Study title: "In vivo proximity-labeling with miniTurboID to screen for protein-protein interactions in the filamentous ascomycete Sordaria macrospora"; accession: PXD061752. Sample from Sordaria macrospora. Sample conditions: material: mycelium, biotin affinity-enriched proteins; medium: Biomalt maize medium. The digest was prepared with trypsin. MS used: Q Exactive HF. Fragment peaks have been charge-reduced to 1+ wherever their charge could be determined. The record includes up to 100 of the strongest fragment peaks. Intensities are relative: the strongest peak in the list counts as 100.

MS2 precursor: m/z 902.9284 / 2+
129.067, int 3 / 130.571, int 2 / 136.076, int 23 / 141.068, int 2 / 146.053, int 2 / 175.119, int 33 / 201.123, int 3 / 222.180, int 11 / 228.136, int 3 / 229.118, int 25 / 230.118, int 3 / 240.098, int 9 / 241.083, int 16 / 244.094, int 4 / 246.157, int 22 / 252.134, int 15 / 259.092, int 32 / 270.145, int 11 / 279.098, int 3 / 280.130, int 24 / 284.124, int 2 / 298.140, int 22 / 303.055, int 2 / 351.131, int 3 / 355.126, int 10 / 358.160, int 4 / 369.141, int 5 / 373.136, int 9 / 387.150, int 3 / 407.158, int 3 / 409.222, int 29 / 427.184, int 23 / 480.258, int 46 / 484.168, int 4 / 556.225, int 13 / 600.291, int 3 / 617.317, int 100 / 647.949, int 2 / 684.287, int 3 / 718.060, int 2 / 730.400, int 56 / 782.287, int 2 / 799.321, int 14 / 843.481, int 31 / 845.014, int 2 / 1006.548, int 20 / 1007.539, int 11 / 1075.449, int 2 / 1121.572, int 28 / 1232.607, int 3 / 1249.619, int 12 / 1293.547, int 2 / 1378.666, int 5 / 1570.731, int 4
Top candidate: [Gln->pyro-Glu]-QSVEEQDYLIHAYAR, probability 99%
Modifications: cyclisation to pyroglutamate on the N-terminus; Chemical formula: C80H117N21O27; Precursor error: -0.3 ppm; Intensity explained: 88%; Backbone bonds with an ion: 12 of 14; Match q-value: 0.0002; Precursor neutral mass: 1803.842 Da; Order taken from the database: Q1-V3
Ions assigned:
136.076: immonium Y
175.119: y1
201.123: internal-VE-28
229.118: internal-VE
241.083: internal-EE-18
244.094: internal-QD
246.157: y2
259.092: internal-EE
270.145: a3
279.098: internal-DY
280.130: b3-18
298.140: b3
355.126: internal-EQD-18
358.160: internal-VEE
369.141: internal-EEQ-18
373.136: internal-EQD
387.150: internal-EEQ
407.158: internal-QDY
409.222: y3
427.184: b4
480.258: y4
556.225: b5
600.291: y5-17
617.317: y5
684.287: b6
730.400: y6
782.287: b7-17
799.321: b7
843.481: y7
1006.548: y8
1075.449: b9
1121.572: y9
1232.607: y10-17
1249.619: y10
1378.666: y11